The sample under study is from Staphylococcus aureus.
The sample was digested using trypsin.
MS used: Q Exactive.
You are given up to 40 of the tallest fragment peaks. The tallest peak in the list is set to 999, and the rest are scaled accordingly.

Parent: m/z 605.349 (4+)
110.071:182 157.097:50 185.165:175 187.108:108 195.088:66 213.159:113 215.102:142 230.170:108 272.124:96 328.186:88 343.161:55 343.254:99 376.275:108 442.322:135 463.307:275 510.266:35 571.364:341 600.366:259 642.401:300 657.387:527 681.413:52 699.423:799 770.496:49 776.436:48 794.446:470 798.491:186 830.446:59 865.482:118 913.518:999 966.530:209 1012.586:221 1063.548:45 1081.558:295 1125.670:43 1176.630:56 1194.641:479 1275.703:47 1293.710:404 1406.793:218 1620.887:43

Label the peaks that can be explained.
{"376.275": "y1", "463.307": "y2", "600.366": "y3", "657.387": "y4", "794.446": "y5", "865.482": "y6", "966.530": "y7", "1081.558": "y8", "1194.641": "y9", "1293.710": "y10", "1406.793": "y11", "1620.887": "y13", "343.254": "b1", "442.322": "b2", "571.364": "b3", "642.401": "b4", "699.423": "b5", "798.491": "b6", "913.518": "b7", "1012.586": "b8", "1125.670": "b9", "776.436": "y5-H2O", "1063.548": "y8-H2O", "1176.630": "y9-H2O", "1275.703": "y10-H2O", "681.413": "b5-H2O", "770.496": "a6", "157.097": "GV internal", "185.165": "VL-CO internal", "187.108": "VD-CO internal", "195.088": "HG internal", "213.159": "VL internal", "215.102": "VD internal", "272.124": "GVD internal", "328.186": "DVL internal", "343.161": "AGVD internal", "110.071": "H immonium", "230.170": "intact tag"}

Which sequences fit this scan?
[+229.1629]-LVEAGVDVLVIDTAHGHSK[+229.1629] - 99%

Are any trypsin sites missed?
Zero.

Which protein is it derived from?
Inosine-5'-monophosphate dehydrogenase (guaB, P65169), residues 239 to 257.